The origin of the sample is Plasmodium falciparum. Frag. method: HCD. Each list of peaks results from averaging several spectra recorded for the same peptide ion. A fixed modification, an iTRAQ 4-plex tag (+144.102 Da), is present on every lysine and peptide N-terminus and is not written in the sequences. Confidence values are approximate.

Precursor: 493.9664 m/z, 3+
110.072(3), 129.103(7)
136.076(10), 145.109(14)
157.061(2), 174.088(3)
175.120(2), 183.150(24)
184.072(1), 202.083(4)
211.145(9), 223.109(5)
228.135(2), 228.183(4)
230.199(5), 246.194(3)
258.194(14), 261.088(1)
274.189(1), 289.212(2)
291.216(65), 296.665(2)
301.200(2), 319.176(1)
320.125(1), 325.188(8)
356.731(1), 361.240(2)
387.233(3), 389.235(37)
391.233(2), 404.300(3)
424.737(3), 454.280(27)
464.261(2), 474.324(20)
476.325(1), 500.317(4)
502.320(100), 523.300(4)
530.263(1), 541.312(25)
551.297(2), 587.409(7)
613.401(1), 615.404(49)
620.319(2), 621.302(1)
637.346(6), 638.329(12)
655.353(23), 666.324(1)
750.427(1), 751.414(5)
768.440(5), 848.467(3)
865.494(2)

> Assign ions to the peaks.
136.076 Y immonium, 145.109 whole tag, 174.088 int(NS-CO), 183.150 int(IP-CO), 184.072 int(NS-H2O), 202.083 int(NS), 211.145 int(IP), 228.135 int(LN), 230.199 a1, 258.194 b1, 274.189 y1-NH3, 291.216 y1, 319.176 y4-H2O++, 325.188 int(PLN), 361.240 a2, 389.235 b2, 424.737 y6-NH3++, 454.280 y2, 474.324 a3, 502.320 b3, 523.300 y3-H2O, 541.312 y3, 587.409 a4, 615.404 b4, 637.346 y4-H2O, 638.329 y4-NH3, 655.353 y4, 750.427 y5-H2O, 751.414 y5-NH3, 768.440 y5, 848.467 y6-NH3, 865.494 y6

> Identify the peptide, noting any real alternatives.
LMLIPLNSYK
Posterior probability: 99%

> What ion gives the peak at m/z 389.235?
m/z 389.235 is assigned as b2, that is, the first 2 residues (LM), charge 1+.

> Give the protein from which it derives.
Cytoadherence-linked asexual protein 3.1 (CLAG3.1, O77310), residues 169 to 178.